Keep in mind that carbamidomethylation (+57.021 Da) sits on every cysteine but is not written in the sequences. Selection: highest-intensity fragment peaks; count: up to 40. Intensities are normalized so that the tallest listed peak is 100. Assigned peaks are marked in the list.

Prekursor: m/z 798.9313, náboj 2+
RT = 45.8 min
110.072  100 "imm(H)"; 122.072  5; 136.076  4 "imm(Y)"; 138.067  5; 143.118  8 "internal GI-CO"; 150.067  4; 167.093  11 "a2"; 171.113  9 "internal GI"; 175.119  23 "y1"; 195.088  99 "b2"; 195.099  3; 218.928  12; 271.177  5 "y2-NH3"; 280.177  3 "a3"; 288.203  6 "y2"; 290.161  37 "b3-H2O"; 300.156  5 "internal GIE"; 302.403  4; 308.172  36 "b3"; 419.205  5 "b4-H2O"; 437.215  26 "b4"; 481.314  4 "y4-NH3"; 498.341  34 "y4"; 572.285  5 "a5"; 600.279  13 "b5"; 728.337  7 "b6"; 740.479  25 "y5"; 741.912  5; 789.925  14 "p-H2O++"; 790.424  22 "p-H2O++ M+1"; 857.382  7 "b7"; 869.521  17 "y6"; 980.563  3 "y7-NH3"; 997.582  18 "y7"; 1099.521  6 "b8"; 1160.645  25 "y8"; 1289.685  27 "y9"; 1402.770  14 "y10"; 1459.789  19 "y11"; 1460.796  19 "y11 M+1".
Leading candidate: HGIEYQEK[+114.0429]PLLR (prob. 99%)
Modifications: a diglycine remnant of ubiquitin on K8; Mass error: +3.8 ppm; From protein: Acyl-CoA 6-desaturase (FADS2, O95864); Measured neutral mass: 1595.848 Da; Order taken from the database: P9-L10

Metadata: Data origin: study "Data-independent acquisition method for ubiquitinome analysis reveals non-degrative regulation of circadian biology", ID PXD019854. The material is from Homo sapiens. Recorded for this sample: strain: U2OS; material: cells; treatment: MG132 (proteasome inhibitor); dose: 10 µM; time: 4 h; medium: DMEM with 10% fetal bovine serum; extract: diGly (K-ε-GG) antibody enrichment; fraction: pool P1. Digested with trypsin. MS2 spectra: HCD, acquired on Q Exactive.